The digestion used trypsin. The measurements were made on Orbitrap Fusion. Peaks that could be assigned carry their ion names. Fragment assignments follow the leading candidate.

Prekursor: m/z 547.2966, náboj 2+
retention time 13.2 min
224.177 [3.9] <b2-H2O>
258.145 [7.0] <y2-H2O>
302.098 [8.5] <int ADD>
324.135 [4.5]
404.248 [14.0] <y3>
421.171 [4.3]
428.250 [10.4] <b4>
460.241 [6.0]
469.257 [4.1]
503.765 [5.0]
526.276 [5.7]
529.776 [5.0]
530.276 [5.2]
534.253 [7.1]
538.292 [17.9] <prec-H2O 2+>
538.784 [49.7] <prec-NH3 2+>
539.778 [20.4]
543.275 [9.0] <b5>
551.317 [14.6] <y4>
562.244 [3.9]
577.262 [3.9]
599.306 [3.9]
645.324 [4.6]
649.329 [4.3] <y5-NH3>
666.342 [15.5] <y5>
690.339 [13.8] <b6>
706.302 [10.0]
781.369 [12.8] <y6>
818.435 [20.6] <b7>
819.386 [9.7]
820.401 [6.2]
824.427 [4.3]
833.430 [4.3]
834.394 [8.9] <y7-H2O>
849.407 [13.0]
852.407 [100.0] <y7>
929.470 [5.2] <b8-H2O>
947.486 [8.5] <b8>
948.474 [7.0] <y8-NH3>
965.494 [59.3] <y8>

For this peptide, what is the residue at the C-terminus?
Lysine, symbol K.

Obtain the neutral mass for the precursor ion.
1092.579 Da; that is (m/z − 1.00728) times 2.

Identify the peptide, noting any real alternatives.
- KLADDFKEK, probability 99%